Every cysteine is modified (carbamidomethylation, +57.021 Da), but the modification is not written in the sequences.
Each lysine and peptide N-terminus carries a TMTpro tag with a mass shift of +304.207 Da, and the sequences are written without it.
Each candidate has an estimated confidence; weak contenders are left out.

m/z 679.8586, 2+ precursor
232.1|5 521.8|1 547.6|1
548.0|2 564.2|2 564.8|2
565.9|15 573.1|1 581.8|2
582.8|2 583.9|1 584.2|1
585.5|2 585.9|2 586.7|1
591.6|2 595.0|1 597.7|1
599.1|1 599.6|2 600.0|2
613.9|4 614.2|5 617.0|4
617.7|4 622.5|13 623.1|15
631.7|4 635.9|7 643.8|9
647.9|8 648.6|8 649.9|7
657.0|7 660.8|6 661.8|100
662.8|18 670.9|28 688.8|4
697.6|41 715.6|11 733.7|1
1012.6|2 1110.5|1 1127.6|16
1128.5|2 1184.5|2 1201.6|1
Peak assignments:
y_2: 232.1
b_7: 1127.6
b_7²⁺: 564.2
prec-H2O²⁺: 670.9
b_7 13C: 1128.5
First choice: RTSHPEDGR 0.90
Molecular formula: C49[13C]7H92N18[15N]2O19
Calculated mass: 1357.7023 Da
Precursor error: +0.2 ppm
Explained intensity: 14%
Backbone bonds with an ion: 1 of 8

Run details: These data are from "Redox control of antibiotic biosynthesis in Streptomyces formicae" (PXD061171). Sample source (organism): Streptomyces formicae. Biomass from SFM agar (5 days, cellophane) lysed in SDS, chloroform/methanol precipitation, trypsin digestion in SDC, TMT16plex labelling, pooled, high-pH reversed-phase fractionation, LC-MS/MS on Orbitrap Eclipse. Experimental condition: material: whole-cell biomass; medium: SFM agar; time: 5 days growth. Protease: trypsin. Fragmentation by CID; spectra measured on Orbitrap Eclipse. Low-resolution MS/MS; allow 0.5 m/z on fragment masses.